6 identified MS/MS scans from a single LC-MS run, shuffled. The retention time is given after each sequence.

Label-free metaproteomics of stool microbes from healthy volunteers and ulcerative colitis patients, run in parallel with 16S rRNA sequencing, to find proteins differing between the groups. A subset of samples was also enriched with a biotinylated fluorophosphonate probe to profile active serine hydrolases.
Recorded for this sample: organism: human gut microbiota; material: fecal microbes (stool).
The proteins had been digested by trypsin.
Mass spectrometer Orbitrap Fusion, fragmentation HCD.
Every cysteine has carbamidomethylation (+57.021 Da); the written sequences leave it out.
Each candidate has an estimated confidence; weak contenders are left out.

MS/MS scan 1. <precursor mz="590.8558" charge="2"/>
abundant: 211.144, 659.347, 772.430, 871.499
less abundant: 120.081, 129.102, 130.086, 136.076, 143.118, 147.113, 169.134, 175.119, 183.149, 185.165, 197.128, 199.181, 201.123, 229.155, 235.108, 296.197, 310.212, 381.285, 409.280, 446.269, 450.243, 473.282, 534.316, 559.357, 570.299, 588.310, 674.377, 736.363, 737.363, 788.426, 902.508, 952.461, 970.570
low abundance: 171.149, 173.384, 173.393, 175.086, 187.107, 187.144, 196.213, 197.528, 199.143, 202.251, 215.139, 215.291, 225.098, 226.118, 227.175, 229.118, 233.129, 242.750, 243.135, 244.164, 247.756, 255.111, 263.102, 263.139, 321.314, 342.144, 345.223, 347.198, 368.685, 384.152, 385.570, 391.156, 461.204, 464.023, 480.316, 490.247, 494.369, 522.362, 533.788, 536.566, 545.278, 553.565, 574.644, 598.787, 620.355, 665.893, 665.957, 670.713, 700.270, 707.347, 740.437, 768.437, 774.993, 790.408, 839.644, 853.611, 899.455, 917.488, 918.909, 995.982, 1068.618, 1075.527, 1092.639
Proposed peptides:
* LPVVLAN(+0.98)GQIR	very strong, 99%
Matched peaks: int PV-CO 169.134 | int VV-CO 171.149 | y1 175.119 | a2 183.149 | int PV 197.128 | int VV 199.143 | b2 211.144 | int PVV 296.197 | b3 310.212 | a4 381.285 | b4 409.280 | y4 473.282 | int PVVLA 480.316 | a5 494.369 | b5 522.362 | y10++ 534.316 | y5 588.310 | y6 659.347 | y7 772.430 | y8 871.499 | y9 970.570
Retention time: 99.0 min

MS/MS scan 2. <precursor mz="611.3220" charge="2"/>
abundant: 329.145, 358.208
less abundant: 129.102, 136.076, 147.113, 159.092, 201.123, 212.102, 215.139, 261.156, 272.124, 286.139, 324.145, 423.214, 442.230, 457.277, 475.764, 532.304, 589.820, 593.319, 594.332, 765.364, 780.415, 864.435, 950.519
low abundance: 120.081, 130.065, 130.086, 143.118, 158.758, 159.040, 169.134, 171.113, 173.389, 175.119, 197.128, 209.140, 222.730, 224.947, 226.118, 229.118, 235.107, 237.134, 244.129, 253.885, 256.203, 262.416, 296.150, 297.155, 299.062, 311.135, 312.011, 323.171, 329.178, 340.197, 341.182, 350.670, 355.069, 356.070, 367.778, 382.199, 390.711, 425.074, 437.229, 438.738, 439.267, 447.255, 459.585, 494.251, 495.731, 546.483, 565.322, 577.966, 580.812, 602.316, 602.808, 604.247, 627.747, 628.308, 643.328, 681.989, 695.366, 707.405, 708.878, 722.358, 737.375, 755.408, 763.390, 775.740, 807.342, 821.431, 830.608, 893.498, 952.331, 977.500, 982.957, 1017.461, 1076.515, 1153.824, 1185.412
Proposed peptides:
* (+43.01)-DLGIWHVPNK	strong, 90%
Matched peaks: y1-H2O 129.102 | y1-NH3 130.086 | int LG-CO 143.118 | y1 147.113 | b1 159.040 | W immonium 159.092 | int VP-CO 169.134 | int LG 171.113 | int VP 197.128 | int HV-CO 209.140 | int PN 212.102 | int HV 237.134 | a2 244.129 | y2 261.156 | b2 272.124 | int WH-CO 296.150 | b3-H2O 311.135 | int WH 324.145 | b3 329.145 | y3-H2O 340.197 | y3-NH3 341.182 | y3 358.208 | y6-NH3++ 382.199 | y6++ 390.711 | int WHV 423.214 | int IWH 437.229 | y7-NH3++ 438.738 | y4-H2O 439.267 | b4 442.230 | y7++ 447.255 | y4 457.277 | y8++ 475.764 | int GIWH 494.251 | y9++ 532.304 | y5 594.332 | parent-H2O++ 602.316 | parent-NH3++ 602.808 | b5 628.308 | a6 737.375 | y6-NH3 763.390 | b6 765.364 | y6 780.415 | b7 864.435 | y7 893.498 | y8 950.519
Retention time: 123.7 min

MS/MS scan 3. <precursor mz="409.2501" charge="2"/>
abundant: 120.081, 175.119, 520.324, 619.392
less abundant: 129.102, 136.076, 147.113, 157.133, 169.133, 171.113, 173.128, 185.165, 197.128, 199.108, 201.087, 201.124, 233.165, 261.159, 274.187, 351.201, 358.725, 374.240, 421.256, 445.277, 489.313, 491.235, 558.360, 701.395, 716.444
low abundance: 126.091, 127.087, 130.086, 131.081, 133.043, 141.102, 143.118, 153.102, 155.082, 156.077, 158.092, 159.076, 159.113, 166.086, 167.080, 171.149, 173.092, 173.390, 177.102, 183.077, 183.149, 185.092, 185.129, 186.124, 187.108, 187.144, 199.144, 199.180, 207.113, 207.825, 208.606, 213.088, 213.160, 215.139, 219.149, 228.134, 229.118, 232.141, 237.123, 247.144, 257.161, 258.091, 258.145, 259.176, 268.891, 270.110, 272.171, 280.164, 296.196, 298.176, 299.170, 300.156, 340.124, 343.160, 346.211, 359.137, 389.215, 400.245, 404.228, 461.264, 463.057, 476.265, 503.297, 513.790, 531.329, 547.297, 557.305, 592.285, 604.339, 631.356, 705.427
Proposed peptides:
* TPVVFVR	very strong, 99%
Matched peaks: F immonium 120.081 | y1-NH3 158.092 | a2 171.113 | y1 175.119 | b2 199.108 | y2-NH3 257.161 | y2 274.187 | b3-H2O 280.164 | int PVV 296.196 | b3 298.176 | int VVF 346.211 | y6++ 358.725 | parent-H2O++ 400.245 | y3-NH3 404.228 | y3 421.256 | int VVFV 445.277 | y4-NH3 503.297 | y4 520.324 | y5 619.392 | y6 716.444
Retention time: 51.1 min

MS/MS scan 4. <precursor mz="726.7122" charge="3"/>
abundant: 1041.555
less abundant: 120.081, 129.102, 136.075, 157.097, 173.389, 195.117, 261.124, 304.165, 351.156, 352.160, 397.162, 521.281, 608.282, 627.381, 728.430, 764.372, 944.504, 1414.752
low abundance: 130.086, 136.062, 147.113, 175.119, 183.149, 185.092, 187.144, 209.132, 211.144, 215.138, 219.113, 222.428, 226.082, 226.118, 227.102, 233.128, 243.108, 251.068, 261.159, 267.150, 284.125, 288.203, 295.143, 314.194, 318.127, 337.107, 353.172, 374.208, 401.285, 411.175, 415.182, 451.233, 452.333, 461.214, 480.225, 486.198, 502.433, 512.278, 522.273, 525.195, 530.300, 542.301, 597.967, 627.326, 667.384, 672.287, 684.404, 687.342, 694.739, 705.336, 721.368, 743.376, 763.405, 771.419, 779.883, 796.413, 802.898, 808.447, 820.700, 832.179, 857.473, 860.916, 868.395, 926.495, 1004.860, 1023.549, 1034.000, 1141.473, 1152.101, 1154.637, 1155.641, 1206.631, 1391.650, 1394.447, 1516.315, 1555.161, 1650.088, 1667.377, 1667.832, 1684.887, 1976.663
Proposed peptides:
* (+43.01)-IFFANQPYLPSETPELLR	strong, 90%
Matched peaks: F immonium 120.081 | a1 129.102 | Y immonium 136.075 | b1 157.097 | y1 175.119 | int LP-CO 183.149 | int PS 185.092 | int LP 211.144 | int FA 219.113 | int QP 226.118 | int PE 227.102 | int PY-CO 233.128 | int NQ 243.108 | int PY 261.124 | int FF-CO 267.150 | y2 288.203 | int FF 295.143 | b2 304.165 | y5++ 314.194 | int SET 318.127 | int PYL 374.208 | y3 401.285 | int PSET 415.182 | b3 451.233 | int FANQ 461.214 | int FFAN 480.225 | y9-H2O++ 512.278 | y9++ 521.281 | b4 522.273 | y5 627.381 | y6 728.430 | b6 764.372 | y7 857.473 | y8-H2O 926.495 | y8 944.504 | y9-H2O 1023.549 | y9 1041.555 | y10 1154.637 | y12 1414.752
Retention time: 216.4 min

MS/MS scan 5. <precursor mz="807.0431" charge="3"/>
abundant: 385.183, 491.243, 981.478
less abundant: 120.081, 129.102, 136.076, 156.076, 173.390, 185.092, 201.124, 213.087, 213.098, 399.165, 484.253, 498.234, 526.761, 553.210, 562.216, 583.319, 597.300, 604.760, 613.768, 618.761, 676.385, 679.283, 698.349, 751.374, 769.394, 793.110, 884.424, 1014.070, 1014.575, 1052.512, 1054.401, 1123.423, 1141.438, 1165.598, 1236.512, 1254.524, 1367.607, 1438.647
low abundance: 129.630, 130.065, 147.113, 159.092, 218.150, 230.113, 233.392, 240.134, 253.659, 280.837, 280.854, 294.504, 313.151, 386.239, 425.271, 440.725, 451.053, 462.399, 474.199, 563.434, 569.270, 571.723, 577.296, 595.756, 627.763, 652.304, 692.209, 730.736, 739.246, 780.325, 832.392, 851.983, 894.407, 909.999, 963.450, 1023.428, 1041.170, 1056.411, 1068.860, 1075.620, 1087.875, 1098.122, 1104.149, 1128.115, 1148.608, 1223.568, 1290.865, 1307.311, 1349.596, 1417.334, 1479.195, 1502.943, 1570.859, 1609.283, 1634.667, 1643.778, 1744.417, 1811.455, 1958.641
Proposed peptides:
* SGSFYHTCGGSLIAPDWVVTAGH	very strong, 99%
Matched peaks: F immonium 120.081 | Y immonium 136.076 | y1 156.076 | W immonium 159.092 | int PD-CO 185.092 | int SL 201.124 | int PD 213.087 | y2 213.098 | int TAG 230.113 | y4 385.183 | int PDW 399.165 | y5 484.253 | y9++ 491.243 | int PDWV 498.234 | y10++ 526.761 | b11-H2O++ 562.216 | y6 583.319 | int PDWVV 597.300 | b12-H2O++ 618.761 | b12++ 627.763 | b6 679.283 | int PDWVVT 698.349 | y7 769.394 | b7 780.325 | y8 884.424 | y9 981.478 | y10 1052.512 | b10 1054.401 | b11-H2O 1123.423 | b11 1141.438 | y11 1165.598 | b12-H2O 1236.512 | b12 1254.524 | b13-H2O 1349.596 | b13 1367.607 | b14 1438.647
Retention time: 153.2 min

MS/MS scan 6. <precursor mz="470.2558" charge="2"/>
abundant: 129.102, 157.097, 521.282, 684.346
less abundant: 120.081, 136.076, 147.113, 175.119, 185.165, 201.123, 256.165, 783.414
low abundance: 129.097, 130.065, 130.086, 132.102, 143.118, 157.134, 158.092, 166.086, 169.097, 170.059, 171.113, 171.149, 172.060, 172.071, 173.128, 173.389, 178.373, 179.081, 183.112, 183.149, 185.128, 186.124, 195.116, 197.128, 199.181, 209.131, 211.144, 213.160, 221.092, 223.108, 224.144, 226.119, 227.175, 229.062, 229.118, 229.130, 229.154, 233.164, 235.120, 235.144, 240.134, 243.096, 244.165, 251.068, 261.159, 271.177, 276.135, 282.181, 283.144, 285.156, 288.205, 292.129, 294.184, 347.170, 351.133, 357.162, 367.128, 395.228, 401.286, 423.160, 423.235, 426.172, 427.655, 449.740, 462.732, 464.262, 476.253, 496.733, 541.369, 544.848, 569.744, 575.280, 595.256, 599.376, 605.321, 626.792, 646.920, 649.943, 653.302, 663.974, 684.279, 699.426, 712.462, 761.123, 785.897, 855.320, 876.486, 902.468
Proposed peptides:
* (+43.01)-IVYGAFAR	strong, 90%
Matched peaks: F immonium 120.081 | a1 129.102 | Y immonium 136.076 | b1 157.097 | y1-NH3 158.092 | y1 175.119 | int YG 221.092 | y2-NH3 229.130 | b2 256.165 | int GAF 276.135 | int YGA 292.129 | int GAFA 347.170 | y4 464.262 | b4 476.253 | y5 521.282 | y6 684.346 | y7 783.414
Retention time: 148.7 min